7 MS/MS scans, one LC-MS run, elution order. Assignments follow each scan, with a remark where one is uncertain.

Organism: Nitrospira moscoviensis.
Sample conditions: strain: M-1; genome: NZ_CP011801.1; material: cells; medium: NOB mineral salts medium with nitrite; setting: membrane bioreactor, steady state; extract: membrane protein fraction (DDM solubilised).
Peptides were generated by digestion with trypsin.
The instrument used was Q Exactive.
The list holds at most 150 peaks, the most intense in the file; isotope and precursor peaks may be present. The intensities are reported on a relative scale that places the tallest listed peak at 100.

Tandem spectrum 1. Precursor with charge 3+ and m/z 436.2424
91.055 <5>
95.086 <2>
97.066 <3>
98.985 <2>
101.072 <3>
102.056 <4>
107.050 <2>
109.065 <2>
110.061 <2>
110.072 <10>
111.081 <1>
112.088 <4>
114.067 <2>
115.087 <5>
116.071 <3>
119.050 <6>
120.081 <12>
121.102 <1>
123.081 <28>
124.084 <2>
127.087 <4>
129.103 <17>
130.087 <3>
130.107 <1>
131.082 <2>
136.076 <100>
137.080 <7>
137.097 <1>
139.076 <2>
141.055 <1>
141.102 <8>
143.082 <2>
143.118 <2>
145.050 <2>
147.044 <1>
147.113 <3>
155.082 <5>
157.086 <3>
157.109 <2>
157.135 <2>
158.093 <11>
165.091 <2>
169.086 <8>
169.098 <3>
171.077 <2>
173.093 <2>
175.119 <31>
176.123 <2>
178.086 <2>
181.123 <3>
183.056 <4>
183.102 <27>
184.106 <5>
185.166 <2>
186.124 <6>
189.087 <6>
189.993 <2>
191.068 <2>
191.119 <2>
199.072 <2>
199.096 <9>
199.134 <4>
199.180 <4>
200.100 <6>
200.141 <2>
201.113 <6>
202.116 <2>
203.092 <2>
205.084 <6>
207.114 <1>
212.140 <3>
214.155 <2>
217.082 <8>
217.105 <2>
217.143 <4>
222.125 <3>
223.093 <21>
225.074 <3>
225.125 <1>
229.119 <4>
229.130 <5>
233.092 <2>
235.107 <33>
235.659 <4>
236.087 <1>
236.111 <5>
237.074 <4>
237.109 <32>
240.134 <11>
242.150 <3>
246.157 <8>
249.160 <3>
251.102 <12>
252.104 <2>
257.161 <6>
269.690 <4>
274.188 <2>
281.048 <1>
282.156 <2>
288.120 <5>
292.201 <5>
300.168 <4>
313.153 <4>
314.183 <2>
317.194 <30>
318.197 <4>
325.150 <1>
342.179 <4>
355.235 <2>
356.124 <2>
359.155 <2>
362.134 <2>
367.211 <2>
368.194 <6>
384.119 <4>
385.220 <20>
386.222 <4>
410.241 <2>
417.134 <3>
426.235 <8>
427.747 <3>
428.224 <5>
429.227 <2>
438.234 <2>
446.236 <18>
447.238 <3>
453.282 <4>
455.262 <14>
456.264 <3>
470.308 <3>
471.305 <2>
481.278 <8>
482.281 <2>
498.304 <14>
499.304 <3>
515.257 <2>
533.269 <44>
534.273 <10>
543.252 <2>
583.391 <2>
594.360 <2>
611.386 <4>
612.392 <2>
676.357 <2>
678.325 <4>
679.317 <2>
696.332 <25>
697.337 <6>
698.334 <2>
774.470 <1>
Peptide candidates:
* [+57.0215]-AKQLLYSEAAR 65%
* AK[+57.0215]QLLYSEAAR 5%
Observed mass: 1305.705 Da
Peak labels for the first candidate:
- a1, 101.07
- imm E, 102.06
- imm R-NH3, 112.09
- int(AA-CO), 115.09
- b2-H2O(2+), 120.08
- imm Y, 136.08
- imm Y 13C, 137.08
- int(AA), 143.08
- y1-H2O, 157.11
- y1-NH3, 158.09
- y1, 175.12
- y1 13C, 176.12
- int(SE-CO), 189.09
- int(SE-H2O), 199.07
- int(QL-CO), 214.16
- int(SE), 217.08
- y2-NH3, 229.13
- int(YS-H2O), 233.09
- b2-NH3, 240.13
- int(QL), 242.15
- y2, 246.16
- int(YS), 251.10
- int(YS) 13C, 252.10
- b2, 257.16
- int(SEA), 288.12
- y3-NH3, 300.17
- y3, 317.19
- y3 13C, 318.20
- int(QLL), 355.24
- int(SEAA), 359.16
- b3-H2O, 367.21
- b3-NH3, 368.19
- b3, 385.22
- b3 13C, 386.22
- y4-H2O, 428.22
- y4-H2O 13C, 429.23
- y4, 446.24
- y4 13C, 447.24
- a4, 470.31
- b4-NH3, 481.28
- b4-NH3 13C, 482.28
- b4, 498.30
- b4 13C, 499.30
- y5-H2O, 515.26
- y5, 533.27
- y5 13C, 534.27
- a5, 583.39
- b5-NH3, 594.36
- b5, 611.39
- b5 13C, 612.39
- y6-H2O, 678.33
- y6, 696.33
- y6 13C, 697.34

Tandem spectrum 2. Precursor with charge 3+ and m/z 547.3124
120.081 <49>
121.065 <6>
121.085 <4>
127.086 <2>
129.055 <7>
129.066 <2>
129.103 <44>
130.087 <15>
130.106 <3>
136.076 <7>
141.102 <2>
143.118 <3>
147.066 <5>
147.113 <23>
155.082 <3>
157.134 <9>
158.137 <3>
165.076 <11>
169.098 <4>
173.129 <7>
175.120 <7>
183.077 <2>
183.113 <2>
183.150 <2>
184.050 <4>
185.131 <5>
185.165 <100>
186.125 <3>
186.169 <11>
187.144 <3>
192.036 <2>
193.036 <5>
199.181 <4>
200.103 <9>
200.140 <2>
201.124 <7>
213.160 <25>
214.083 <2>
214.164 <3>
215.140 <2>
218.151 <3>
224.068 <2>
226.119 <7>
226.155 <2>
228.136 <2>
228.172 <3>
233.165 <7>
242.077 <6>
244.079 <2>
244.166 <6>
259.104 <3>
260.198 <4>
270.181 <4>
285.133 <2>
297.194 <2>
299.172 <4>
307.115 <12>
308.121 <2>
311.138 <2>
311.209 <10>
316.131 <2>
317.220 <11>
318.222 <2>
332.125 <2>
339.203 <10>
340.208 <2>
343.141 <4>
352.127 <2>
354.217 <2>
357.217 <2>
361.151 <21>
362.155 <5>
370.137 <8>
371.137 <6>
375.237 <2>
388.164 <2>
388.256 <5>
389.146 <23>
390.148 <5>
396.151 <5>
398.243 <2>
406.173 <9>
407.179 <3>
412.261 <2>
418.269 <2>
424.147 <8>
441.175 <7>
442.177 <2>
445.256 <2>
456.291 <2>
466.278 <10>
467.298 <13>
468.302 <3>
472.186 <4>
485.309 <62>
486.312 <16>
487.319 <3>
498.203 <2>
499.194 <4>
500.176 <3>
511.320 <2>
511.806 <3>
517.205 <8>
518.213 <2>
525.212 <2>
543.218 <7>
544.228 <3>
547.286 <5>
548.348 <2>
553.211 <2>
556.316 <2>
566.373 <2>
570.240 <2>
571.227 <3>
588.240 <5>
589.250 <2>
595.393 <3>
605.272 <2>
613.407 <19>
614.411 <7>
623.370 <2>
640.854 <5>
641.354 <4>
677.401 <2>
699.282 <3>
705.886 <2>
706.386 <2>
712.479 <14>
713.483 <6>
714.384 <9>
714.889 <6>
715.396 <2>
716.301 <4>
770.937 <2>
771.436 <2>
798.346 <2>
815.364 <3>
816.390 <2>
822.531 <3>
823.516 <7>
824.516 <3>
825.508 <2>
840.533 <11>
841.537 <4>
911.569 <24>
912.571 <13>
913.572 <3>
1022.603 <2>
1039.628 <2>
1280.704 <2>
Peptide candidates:
* VLFD[-18.0106]SGQAQVKPAGLK 70%
* VLFDS[-18.0106]GQAQVKPAGLK 20%
From protein: OmpA-like domain-containing protein (NITMOv2_2507, A0A0K2GD97); Taxon: Nitrospira moscoviensis; Observed mass: 1638.915 Da
Peak labels for the first candidate:
- imm F, 120.08
- imm F 13C, 121.09
- int(AG), 129.07
- y1-H2O, 129.10
- y1-NH3, 130.09
- y1-H2O 13C, 130.11
- int(PA-CO), 141.10
- y1, 147.11
- int(PA), 169.10
- a2, 185.17
- a2 13C, 186.17
- int(QA), 200.10
- int(QV-CO), 200.14
- b2, 213.16
- b2 13C, 214.16
- int(D[-18.0106]SG-H2O), 224.07
- int(PAG), 226.12
- int(KP), 226.16
- int(QV), 228.14
- int(VK), 228.17
- int(D[-18.0106]SG), 242.08
- y2, 260.20
- int(KPA), 297.19
- int(AQV), 299.17
- y3, 317.22
- y3 13C, 318.22
- int(FD[-18.0106]S), 332.13
- int(PAGL), 339.20
- int(PAGL) 13C, 340.21
- int(KPAG), 354.22
- int(D[-18.0106]SGQ), 370.14
- y4, 388.26
- int(FD[-18.0106]SG), 389.15
- int(FD[-18.0106]SG) 13C, 390.15
- y9(2+), 456.29
- y5, 485.31
- y5 13C, 486.31
- y5 13C2, 487.32
- y10-NH3(2+), 511.81
- y6, 613.41
- y6 13C, 614.41
- y13(2+), 640.85
- y13(2+) 13C, 641.35
- y7, 712.48
- y7 13C, 713.48
- y14(2+), 714.38
- y14(2+) 13C, 714.89
- y14(2+) 13C2, 715.40
- y15(2+), 770.94
- y15(2+) 13C, 771.44
- y8, 840.53
- y8 13C, 841.54
- y9, 911.57
- y9 13C, 912.57
- y9 13C2, 913.57
- y10-NH3, 1022.60
- y10, 1039.63
- y13, 1280.70

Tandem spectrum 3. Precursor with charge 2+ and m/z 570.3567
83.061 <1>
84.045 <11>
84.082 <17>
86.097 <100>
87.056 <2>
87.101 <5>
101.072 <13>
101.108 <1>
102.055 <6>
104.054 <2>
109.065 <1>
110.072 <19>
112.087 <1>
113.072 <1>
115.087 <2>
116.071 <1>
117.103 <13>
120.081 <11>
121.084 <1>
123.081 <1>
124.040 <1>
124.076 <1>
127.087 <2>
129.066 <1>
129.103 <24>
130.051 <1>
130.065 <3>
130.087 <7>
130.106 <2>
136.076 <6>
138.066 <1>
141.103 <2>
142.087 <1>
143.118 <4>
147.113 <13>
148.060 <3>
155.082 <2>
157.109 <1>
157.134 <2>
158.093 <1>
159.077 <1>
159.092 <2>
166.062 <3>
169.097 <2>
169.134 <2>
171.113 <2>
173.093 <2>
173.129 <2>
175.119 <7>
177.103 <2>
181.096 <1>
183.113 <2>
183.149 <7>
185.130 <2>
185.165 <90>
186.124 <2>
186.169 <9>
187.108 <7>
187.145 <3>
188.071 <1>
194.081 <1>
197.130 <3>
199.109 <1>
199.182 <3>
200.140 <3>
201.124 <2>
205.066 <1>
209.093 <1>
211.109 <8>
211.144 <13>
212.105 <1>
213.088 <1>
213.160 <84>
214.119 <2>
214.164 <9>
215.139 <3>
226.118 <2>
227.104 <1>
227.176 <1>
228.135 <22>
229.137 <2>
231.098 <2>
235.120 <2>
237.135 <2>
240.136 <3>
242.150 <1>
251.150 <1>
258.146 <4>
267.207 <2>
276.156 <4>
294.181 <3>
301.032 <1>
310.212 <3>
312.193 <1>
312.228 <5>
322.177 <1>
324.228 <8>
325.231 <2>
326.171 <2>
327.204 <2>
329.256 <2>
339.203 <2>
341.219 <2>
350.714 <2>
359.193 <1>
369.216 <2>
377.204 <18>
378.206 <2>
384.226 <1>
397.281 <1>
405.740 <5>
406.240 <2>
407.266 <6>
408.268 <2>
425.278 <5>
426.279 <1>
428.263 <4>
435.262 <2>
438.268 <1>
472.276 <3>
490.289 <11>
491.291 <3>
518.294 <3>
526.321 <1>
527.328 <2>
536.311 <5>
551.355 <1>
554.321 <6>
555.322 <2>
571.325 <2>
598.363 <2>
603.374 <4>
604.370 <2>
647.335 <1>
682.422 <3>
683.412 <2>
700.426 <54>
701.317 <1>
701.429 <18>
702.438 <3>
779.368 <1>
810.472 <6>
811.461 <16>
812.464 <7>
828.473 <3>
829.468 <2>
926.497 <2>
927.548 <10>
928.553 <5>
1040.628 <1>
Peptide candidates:
* VLVQPLLTEK 99%
From protein: Large ribosomal subunit protein uL23 (rplW, A0A0K2G9I7); Taxon: Nitrospira moscoviensis; Observed mass: 1138.699 Da
Peak labels:
- imm E-H2O, 84.05
- imm K-NH3, 84.08
- imm L/I, 86.10
- imm L/I 13C, 87.10
- imm Q, 101.07
- imm K, 101.11
- imm E, 102.06
- y1-H2O, 129.10
- y1-NH3, 130.09
- y1, 147.11
- int(PL-CO), 183.15
- a2, 185.17
- a2 13C, 186.17
- int(LT-CO), 187.15
- int(LT-H2O), 197.13
- int(LL-CO), 199.18
- int(VQ-CO), 200.14
- int(PL), 211.14
- int(TE-H2O), 213.09
- b2, 213.16
- b2 13C, 214.16
- int(LT), 215.14
- int(QP), 226.12
- int(LL), 227.18
- int(VQ), 228.14
- int(VQ) 13C, 229.14
- int(TE), 231.10
- y2-H2O, 258.15
- y2, 276.16
- b3, 312.23
- int(PLL), 324.23
- int(PLL) 13C, 325.23
- int(QPL), 339.20
- int(LVQ), 341.22
- y6(2+), 350.71
- y3-H2O, 359.19
- y3, 377.20
- y3 13C, 378.21
- y7-H2O(2+), 405.74
- y7-H2O(2+) 13C, 406.24
- int(PLLT), 425.28
- int(PLLT) 13C, 426.28
- int(LVQP), 438.27
- y4-H2O, 472.28
- y4, 490.29
- y4 13C, 491.29
- int(PLLTE), 554.32
- int(PLLTE) 13C, 555.32
- y5, 603.37
- y6-H2O, 682.42
- y6, 700.43
- y6 13C, 701.43
- y6 13C2, 702.44
- y7-H2O, 810.47
- y7-NH3, 811.46
- y7-NH3 13C, 812.46
- y8, 927.55
- y8 13C, 928.55
- y9, 1040.63

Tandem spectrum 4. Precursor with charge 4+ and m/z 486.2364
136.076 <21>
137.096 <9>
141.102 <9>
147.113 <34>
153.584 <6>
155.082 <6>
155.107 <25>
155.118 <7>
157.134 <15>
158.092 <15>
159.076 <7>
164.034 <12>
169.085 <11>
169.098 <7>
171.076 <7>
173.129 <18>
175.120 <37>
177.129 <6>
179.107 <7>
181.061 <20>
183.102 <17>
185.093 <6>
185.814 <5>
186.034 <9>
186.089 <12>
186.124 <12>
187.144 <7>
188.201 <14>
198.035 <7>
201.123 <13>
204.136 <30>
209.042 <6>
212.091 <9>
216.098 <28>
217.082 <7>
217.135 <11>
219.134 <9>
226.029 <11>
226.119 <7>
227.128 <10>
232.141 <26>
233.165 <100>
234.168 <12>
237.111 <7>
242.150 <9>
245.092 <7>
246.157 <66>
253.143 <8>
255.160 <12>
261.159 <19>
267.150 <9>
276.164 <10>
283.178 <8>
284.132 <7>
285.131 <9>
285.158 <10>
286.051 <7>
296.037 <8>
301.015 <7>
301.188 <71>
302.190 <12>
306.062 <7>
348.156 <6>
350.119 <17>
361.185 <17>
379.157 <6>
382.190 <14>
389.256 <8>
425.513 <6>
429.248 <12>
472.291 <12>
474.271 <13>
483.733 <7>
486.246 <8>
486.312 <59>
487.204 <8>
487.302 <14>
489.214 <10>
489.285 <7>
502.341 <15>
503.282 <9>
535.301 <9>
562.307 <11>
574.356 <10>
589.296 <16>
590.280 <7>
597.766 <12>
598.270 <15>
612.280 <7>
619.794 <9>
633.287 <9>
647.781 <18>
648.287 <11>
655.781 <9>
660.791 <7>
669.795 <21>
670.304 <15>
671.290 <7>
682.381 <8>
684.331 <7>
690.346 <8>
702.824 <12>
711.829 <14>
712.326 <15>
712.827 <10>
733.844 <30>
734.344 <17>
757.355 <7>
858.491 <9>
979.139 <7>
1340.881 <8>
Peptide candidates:
* FLSQPFHVAEAFTGAPGK with a calcium ion in place of two protons (+37.947 Da) (unlocalised) 40%
Observed mass: 1940.916 Da
Peak labels:
- y1, 147.11
- y2-H2O, 186.12
- y2, 204.14
- int(GAP), 226.12
- a2, 233.17
- a2 13C, 234.17
- b2, 261.16
- y3-H2O, 283.18
- y3, 301.19
- y3 13C, 302.19
- int(PFH), 382.19
- y5, 429.25
- b10(2+), 597.77
- b10(2+) 13C, 598.27
- b11(2+), 633.29
- y14(2+), 733.84
- y14(2+) 13C, 734.34
- b13(2+), 757.36

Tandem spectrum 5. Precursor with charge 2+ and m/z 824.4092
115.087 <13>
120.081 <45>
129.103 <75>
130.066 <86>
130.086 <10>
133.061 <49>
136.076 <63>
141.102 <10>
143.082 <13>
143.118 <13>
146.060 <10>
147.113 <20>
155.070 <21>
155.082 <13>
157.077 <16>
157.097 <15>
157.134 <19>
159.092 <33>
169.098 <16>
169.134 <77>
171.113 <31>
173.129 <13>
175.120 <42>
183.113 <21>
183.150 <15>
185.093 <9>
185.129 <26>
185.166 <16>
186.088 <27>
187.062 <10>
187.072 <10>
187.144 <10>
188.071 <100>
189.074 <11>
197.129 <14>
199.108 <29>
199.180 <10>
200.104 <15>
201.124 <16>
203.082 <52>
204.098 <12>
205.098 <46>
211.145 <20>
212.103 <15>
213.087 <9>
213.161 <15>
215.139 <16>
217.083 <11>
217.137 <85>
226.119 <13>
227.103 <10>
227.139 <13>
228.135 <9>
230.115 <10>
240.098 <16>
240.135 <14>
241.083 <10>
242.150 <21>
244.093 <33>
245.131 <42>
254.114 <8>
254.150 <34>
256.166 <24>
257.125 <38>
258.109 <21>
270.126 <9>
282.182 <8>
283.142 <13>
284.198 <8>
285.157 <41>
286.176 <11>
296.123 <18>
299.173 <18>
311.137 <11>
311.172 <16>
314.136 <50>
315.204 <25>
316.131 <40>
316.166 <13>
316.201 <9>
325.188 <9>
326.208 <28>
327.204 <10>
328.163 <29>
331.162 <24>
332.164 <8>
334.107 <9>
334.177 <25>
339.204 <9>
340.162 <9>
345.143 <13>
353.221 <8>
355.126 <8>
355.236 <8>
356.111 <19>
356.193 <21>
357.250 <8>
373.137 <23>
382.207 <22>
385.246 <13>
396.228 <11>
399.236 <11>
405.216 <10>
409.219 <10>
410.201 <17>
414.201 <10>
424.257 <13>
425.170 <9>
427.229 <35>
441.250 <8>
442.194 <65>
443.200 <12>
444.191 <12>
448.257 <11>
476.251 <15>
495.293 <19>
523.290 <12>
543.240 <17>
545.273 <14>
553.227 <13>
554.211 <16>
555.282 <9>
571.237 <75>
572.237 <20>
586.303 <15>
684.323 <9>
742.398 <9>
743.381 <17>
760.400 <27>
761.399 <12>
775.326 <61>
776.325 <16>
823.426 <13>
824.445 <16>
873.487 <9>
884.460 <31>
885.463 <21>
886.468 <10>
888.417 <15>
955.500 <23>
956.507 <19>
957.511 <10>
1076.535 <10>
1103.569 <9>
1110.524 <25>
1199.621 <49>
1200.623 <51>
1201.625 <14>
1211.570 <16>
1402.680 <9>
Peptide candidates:
* VGQAAIGYIPTDQEW 99%
Observed mass: 1646.804 Da
Peak labels:
- a2, 129.10
- imm Y, 136.08
- b2, 157.10
- imm W, 159.09
- y1, 205.10
- b3, 285.16
- y2-H2O, 316.13
- b4, 356.19
- a5, 399.24
- b5-H2O, 409.22
- b5-NH3, 410.20
- b5, 427.23
- y3-H2O, 444.19
- b6-NH3, 523.29
- b8-H2O, 742.40
- b8-NH3, 743.38
- b8, 760.40
- b8 13C, 761.40
- y6, 775.33
- y6 13C, 776.33
- b9, 873.49
- y7, 888.42

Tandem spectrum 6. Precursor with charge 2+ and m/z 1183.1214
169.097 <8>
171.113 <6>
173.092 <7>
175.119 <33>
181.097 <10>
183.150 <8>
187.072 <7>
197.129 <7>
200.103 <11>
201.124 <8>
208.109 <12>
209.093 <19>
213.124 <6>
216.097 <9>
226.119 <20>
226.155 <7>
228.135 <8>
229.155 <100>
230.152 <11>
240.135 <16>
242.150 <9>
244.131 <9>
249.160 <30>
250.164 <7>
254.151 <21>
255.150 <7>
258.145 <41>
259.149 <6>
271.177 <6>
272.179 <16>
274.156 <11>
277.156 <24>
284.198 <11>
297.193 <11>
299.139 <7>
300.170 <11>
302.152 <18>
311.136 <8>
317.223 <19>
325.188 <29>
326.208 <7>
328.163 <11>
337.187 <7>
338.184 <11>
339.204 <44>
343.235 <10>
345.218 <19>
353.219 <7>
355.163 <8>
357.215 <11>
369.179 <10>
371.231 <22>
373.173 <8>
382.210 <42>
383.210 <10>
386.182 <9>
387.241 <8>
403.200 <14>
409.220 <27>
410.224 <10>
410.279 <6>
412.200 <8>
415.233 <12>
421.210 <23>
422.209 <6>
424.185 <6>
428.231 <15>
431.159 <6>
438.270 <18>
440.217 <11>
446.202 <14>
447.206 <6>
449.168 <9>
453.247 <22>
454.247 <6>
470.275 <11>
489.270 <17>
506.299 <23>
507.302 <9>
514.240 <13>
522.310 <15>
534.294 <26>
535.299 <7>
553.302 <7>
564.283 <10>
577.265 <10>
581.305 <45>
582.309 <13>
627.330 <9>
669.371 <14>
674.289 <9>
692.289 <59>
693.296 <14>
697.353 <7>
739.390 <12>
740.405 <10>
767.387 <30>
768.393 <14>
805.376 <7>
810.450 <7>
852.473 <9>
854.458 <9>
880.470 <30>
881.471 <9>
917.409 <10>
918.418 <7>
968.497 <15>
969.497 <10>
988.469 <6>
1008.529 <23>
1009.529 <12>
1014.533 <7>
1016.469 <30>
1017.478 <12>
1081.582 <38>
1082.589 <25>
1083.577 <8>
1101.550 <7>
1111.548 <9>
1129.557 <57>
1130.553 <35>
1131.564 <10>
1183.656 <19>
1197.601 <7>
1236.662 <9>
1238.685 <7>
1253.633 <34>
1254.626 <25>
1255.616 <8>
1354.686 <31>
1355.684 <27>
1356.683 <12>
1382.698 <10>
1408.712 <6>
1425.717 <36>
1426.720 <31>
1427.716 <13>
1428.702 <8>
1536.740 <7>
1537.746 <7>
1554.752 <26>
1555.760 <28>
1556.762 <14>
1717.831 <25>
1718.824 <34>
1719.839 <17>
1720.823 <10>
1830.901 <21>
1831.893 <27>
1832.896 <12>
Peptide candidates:
* DKEGFDPGAVIPGVQAQWIQPL 90%
From protein: Plastocyanin-like domain-containing protein (NITMOv2_3660, A0A0K2GHG0); Taxon: Nitrospira moscoviensis; Observed mass: 2364.228 Da
Peak labels:
- b2-H2O, 226.12
- y2, 229.16
- b2, 244.13
- y3-H2O, 339.20
- b3-H2O, 355.16
- y3, 357.22
- b3, 373.17
- b5, 577.27
- b6-H2O, 674.29
- b6, 692.29
- b6 13C, 693.30
- b9, 917.41
- b9 13C, 918.42
- b10, 1016.47
- b10 13C, 1017.48
- b11-H2O, 1111.55
- b11, 1129.56
- b11 13C, 1130.55
- b11 13C2, 1131.56
- y11, 1236.66
- b14, 1382.70

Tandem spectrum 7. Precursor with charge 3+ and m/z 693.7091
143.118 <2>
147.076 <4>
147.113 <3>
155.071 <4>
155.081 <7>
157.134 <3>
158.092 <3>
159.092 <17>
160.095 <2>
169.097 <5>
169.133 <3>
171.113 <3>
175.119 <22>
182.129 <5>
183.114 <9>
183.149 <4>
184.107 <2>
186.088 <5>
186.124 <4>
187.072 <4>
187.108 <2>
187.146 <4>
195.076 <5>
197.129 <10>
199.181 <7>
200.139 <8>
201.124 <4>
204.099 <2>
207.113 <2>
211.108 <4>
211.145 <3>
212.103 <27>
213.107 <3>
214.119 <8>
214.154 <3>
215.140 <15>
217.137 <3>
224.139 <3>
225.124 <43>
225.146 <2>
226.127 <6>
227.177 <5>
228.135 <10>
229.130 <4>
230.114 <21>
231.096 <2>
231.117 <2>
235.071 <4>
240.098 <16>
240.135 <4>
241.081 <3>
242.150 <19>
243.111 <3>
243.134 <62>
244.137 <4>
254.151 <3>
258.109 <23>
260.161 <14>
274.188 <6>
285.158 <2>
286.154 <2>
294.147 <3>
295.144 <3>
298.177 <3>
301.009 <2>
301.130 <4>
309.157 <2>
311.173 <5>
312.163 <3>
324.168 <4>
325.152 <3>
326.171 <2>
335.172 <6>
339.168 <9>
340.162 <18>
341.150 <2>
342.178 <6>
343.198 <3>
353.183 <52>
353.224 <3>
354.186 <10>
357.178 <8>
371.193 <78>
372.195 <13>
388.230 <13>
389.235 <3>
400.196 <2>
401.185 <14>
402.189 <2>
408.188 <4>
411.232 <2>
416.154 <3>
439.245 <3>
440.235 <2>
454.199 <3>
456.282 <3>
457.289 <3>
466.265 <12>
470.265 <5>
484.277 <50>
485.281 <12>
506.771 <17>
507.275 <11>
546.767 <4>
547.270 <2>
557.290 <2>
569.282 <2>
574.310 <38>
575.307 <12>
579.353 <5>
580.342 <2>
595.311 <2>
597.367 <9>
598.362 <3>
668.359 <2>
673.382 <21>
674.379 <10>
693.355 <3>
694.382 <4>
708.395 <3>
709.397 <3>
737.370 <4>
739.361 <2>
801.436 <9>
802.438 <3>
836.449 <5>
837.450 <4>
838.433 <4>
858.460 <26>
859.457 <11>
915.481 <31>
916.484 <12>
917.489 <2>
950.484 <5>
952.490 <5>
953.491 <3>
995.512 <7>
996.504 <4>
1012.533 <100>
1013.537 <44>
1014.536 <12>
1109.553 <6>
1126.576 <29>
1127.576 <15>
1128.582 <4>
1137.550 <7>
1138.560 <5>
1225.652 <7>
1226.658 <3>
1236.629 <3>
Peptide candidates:
* [+27.9949]-ITQLIEQVNPGGQVWNVR 85%
Observed mass: 2078.105 Da
Peak labels:
- int(PG), 155.08
- y1-NH3, 158.09
- imm W, 159.09
- imm W 13C, 160.10
- y1, 175.12
- int(NP-CO), 184.11
- int(GQ), 186.09
- int(VN-CO), 186.12
- int(LI-CO), 199.18
- int(QV-CO), 200.14
- int(NP), 212.10
- int(NP) 13C, 213.11
- int(VN), 214.12
- int(QL-CO), 214.15
- a2, 215.14
- b2-H2O, 225.12
- b2-H2O 13C, 226.13
- int(LI), 227.18
- int(QV), 228.14
- int(TQ), 230.11
- int(TQ) 13C, 231.12
- int(EQ-H2O), 240.10
- int(QL), 242.15
- int(GGQ), 243.11
- b2, 243.13
- b2 13C, 244.14
- int(EQ), 258.11
- y2, 274.19
- int(GQV), 285.16
- int(VW), 286.15
- int(WN), 301.13
- int(VNP), 311.17
- int(EQV-H2O), 339.17
- int(PGGQ), 340.16
- int(QVN), 342.18
- a3, 343.20
- b3-H2O, 353.18
- b3-H2O 13C, 354.19
- int(EQV), 357.18
- b3, 371.19
- b3 13C, 372.20
- y3, 388.23
- y3 13C, 389.24
- int(VWN), 400.20
- a4, 456.28
- b4-H2O, 466.27
- int(IEQV), 470.27
- b4, 484.28
- b4 13C, 485.28
- y9(2+), 506.77
- y9(2+) 13C, 507.28
- y4, 574.31
- b5-H2O, 579.35
- b5, 597.37
- y5, 673.38
- y5 13C, 674.38
- b6-H2O, 708.40
- b6-H2O 13C, 709.40
- y6, 801.44
- y6 13C, 802.44
- b7-H2O, 836.45
- b7-H2O 13C, 837.45
- y7, 858.46
- y7 13C, 859.46
- y8, 915.48
- y8 13C, 916.48
- y8 13C2, 917.49
- y9-NH3, 995.51
- y9, 1012.53
- y9 13C, 1013.54
- y9 13C2, 1014.54
- y10-NH3, 1109.55
- y10, 1126.58
- y10 13C, 1127.58
- y10 13C2, 1128.58
- y11, 1225.65
- y11 13C, 1226.66